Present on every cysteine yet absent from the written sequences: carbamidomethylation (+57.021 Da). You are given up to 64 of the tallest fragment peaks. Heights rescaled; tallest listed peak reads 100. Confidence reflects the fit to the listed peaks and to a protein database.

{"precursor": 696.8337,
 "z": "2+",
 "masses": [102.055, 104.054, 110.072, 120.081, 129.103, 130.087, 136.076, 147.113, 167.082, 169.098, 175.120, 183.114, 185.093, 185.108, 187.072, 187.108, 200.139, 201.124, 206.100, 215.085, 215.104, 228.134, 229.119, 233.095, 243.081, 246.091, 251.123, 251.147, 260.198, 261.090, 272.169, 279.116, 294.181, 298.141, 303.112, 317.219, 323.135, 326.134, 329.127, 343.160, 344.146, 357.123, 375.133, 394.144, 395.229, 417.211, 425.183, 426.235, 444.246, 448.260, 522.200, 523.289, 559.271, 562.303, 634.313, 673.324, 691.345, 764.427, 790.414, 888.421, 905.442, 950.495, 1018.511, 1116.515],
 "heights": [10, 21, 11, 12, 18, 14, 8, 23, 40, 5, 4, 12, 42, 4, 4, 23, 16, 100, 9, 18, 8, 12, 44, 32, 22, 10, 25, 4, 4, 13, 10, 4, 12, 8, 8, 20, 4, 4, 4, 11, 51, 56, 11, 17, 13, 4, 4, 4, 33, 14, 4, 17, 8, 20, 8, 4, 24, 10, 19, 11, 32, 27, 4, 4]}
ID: EMNLDVENMGIK (90%)
Elemental formula: C57H97N15O21S2
Calculated monoisotopic mass: 1391.6425 Da
Precursor mass error: +7.4 ppm
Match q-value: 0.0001
Order not fixed by the main ion series: E1-M2
Fragment annotation:
102.06 → a1
104.05 → imm(M)
129.10 → y1-18
130.09 → y1-17
147.11 → y1
233.10 → a2
243.08 → b2-18
260.20 → y2
261.09 → b2
303.11 → internal NMG
317.22 → y3
326.13 → internal DVE-18
343.16 → internal NLD
344.15 → internal DVE
357.12 → b3-18
375.13 → b3
448.26 → y4
562.30 → y5
691.35 → y6
790.41 → y7
888.42 → y8-17
905.44 → y8

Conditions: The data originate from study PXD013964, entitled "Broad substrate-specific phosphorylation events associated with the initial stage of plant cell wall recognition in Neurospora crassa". Sampled organism(s): Neurospora crassa. The sample: strain: FGSC 2489; genotype: wild type; medium: Vogel's salts, pre-grown on 2% sucrose; treatment: cellobiose; dose: 0.5%; time: 2 minute. Proteins were proteolysed with trypsin. Run on Q Exactive.